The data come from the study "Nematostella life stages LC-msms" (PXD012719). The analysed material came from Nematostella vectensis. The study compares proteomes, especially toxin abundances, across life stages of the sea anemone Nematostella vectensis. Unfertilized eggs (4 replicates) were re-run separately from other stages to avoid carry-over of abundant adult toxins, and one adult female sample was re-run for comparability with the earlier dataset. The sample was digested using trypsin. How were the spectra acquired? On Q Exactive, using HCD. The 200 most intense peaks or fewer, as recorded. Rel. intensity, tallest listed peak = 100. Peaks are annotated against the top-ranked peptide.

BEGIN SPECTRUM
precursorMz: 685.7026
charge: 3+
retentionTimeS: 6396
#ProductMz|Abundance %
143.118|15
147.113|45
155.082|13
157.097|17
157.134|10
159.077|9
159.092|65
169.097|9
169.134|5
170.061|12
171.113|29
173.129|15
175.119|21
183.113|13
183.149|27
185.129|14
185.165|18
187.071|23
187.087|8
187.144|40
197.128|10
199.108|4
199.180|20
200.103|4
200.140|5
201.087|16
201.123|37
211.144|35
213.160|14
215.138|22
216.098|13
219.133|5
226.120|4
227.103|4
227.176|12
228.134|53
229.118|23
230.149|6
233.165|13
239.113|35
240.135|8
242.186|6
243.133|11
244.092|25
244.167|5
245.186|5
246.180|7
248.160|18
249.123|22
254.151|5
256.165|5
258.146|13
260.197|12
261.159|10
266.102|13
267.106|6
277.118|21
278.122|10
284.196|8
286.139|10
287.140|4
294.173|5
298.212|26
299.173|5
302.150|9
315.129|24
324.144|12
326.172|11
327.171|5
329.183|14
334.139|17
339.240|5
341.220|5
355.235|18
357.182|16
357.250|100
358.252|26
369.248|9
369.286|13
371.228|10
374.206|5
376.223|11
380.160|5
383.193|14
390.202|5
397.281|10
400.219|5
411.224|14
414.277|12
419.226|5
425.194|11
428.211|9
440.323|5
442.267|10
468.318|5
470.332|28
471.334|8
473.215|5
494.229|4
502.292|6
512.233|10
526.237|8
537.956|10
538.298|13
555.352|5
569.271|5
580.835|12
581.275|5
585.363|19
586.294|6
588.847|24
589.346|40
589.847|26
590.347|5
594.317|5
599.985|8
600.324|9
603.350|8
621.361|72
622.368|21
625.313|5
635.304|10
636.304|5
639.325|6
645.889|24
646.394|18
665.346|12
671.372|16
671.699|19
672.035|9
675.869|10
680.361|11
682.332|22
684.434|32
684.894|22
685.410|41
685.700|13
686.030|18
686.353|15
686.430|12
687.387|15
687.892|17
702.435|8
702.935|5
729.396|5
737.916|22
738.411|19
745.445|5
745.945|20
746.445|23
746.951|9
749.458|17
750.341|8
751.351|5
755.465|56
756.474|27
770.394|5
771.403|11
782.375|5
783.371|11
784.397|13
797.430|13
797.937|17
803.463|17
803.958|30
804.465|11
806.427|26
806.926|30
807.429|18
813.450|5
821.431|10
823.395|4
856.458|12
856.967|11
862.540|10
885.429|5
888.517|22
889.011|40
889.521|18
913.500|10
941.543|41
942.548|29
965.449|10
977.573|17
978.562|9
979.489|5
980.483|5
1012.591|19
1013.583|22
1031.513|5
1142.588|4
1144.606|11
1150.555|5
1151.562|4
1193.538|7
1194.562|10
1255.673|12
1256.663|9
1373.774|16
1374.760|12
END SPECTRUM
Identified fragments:
147.113	y1
157.097	b1
159.092	W immonium
230.149	a2
240.135	b2-H2O
248.160	y2
258.146	b2
286.139	int(GID)
287.140	int(GID) 13C
339.240	int(IKP)
374.206	int(PLY)
411.224	y3
425.194	int(TWH)
512.233	int(PEGID)
526.237	int(TWHT)
599.985	y15^3
600.324	y15^3 13C
603.350	y5-H2O
621.361	y5
622.368	y5 13C
682.332	b5
685.700	parent^3
686.030	parent^3 13C
687.387	y12^2
687.892	y12^2 13C
729.396	y13-NH3^2
737.916	y13^2
738.411	y13^2 13C
749.458	y6
797.430	y14-H2O^2
797.937	y14-NH3^2
862.540	y7
965.449	b8
977.573	y8
1373.774	y12
Proposed sequence: (carb)-LTWHTPEGIDIKPLYTK [85%]
Modifications: carbamylation on the N-terminus | Formula: C96H147N23O27 | Theoretical neutral mass: 2054.0837 Da | Mass error: +1.1 ppm | Matched intensity: 20% | Cleavages seen: 12 of 16 | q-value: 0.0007 | From protein: methylmalonyl-CoA mutase (NEMVEDRAFT_v1g238314, A7RHJ6)